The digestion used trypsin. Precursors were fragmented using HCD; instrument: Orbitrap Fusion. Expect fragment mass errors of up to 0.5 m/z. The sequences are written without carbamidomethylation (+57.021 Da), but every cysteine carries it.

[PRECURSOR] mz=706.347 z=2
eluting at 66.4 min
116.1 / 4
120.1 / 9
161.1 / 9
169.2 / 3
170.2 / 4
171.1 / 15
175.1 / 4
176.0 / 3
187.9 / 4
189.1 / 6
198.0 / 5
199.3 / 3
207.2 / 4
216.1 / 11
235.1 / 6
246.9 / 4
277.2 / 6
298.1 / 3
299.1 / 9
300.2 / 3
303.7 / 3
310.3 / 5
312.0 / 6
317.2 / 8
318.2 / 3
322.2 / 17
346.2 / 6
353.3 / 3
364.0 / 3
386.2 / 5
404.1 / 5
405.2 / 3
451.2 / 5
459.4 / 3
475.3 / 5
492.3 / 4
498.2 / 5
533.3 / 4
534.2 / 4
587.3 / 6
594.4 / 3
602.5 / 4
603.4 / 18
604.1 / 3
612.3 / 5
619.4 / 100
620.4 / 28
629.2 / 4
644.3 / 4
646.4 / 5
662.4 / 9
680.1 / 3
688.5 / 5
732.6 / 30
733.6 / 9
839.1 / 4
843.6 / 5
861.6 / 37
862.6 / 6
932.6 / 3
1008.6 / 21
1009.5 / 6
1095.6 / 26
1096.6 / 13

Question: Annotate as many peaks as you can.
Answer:
- 120.1: imm(F)
- 161.1: a2
- 171.1: b2-H2O
- 175.1: y1
- 189.1: b2
- 299.1: b3-H2O
- 317.2: b3
- 322.2: y2
- 386.2: b4-H2O
- 451.2: y3
- 533.3: b5-H2O
- 534.2: b5-NH3
- 603.4: y10-H2O(2+)
- 619.4: y5
- 620.4: y5+i
- 662.4: b6-H2O
- 732.6: y6
- 733.6: y6+i
- 861.6: y7
- 862.6: y7+i
- 1008.6: y8
- 1009.5: y8+i
- 1095.6: y9
- 1096.6: y9+i

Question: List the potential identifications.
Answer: STQSFEIPAEFR - 0.99